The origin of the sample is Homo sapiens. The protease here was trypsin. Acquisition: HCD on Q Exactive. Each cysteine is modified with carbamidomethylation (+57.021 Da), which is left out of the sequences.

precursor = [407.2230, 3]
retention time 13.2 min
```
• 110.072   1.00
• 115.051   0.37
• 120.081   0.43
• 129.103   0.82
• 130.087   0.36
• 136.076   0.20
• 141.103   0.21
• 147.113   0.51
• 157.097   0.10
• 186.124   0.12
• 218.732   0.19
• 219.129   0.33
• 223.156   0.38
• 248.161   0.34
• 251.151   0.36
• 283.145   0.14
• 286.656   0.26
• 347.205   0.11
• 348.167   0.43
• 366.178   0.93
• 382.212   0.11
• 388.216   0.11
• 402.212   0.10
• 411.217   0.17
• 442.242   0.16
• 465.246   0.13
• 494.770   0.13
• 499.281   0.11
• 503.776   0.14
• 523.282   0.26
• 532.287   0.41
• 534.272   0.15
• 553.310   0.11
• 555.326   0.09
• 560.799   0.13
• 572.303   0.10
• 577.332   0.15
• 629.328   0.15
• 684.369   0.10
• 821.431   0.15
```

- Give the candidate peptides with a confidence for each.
  VGK[GG]HELTGHK
Estimated confidence: near certain

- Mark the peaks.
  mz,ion
110.07,imm H
129.10,a_2
130.09,y_1-NH3
147.11,y_1
157.10,b_2
382.21,b_3-NH3
402.21,y_7-H2O^2+
411.22,y_7^2+
442.24,y_4
523.28,y_8-H2O^2+
532.29,y_8^2+
555.33,y_5
560.80,y_9^2+
684.37,y_6
821.43,y_7

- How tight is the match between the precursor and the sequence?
  The error is +0.2 ppm relative to the theoretical m/z of 407.2229.

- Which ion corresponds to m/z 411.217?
  The ion observed at m/z 411.217 is y_7^2+. It represents the last 7 residues (HELTGHK), charge 2+.

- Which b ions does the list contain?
  b2.

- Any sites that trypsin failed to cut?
  None present.